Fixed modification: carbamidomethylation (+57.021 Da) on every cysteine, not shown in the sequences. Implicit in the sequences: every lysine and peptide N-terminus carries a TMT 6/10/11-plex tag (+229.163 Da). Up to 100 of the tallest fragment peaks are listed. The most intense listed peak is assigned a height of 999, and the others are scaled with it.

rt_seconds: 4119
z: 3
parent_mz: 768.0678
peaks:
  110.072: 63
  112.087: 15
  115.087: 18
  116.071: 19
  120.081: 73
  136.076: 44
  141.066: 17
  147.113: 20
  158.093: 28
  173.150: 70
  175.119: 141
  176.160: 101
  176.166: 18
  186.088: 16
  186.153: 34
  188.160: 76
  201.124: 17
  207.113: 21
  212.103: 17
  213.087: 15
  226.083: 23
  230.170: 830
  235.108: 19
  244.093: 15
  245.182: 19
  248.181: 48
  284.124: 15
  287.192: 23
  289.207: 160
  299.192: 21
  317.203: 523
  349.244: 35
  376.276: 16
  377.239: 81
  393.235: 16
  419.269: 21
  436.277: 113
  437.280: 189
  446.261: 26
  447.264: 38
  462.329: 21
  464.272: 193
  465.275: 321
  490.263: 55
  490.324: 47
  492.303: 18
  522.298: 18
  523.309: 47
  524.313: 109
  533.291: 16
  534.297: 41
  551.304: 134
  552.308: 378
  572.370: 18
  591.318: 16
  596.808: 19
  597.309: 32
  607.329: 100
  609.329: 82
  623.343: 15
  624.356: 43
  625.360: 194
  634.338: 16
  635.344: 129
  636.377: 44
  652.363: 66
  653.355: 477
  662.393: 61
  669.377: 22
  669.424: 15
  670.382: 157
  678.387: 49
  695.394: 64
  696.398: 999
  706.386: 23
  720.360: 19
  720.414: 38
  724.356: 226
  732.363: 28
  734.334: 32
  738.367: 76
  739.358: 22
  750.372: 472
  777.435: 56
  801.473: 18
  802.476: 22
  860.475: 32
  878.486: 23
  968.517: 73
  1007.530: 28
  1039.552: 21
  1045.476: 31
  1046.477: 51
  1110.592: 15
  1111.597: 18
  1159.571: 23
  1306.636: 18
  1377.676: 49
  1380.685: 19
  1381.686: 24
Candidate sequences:
1. YVDLGTENAAAPNSRPADVI, strong, 90%
PTMs: only the fixed ones | Calculated mass: 2301.1804 Da | Share of listed intensity explained: 16% | Bond coverage: 11 of 19 | Organism: Drosophila melanogaster | Precursor neutral mass: 2301.182 Da
Matched peaks: 968.517 is y9, 1039.552 is y10, 1110.592 is y11, 591.318 is y12 2+, 393.235 is b1, 492.303 is b2, 607.329 is b3, 720.414 is b4, 777.435 is b5, 878.486 is b6, 1007.530 is b7, 860.475 is b6-H2O, 112.087 is imm. R-NH3, 136.076 is imm. Y, 230.170 is whole tag, 1111.597 is y11 isotope

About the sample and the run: Taxonomy: Drosophila melanogaster. Sample details: extract: iPOND streptavidin pull-down of EdU-labelled nascent chromatin; multiplexed conditions: EdU pulse and thymidine chase replicates. Proteolysis was carried out with trypsin. Fragmented using HCD.